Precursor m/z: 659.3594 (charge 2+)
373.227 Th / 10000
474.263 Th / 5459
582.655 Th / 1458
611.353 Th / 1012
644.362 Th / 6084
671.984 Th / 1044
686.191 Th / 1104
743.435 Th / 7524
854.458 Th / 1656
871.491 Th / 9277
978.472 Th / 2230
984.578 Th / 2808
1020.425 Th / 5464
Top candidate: FGELQVAVTPEK (fairly confident, 90%)
PTMs: none | Chemical formula: C60H96N14O19 | Calculated mass: 1316.6976 Da | Cleavages seen: 5 of 11 | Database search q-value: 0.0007 | Precursor neutral mass: 1316.704 Da | Residues the ladder does not order: F1-E3, A7-V8, T9-K12
Identified fragments:
y4	474.26
y6	644.36
y7	743.44
y8-NH3	854.46
y8	871.49
y9	984.58

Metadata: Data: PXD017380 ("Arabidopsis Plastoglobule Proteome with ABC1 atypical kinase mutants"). Source organism: Arabidopsis thaliana. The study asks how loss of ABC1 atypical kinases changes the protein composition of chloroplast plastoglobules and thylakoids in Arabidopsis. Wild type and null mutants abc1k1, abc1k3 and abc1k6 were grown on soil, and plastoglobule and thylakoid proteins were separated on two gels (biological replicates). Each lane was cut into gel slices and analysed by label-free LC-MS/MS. The sample: strain: Col-0; time: 2.5 weeks growth; medium: soil, 16 hour photoperiod. Digestion of the proteins employed trypsin. The spectra were recorded on Q Exactive.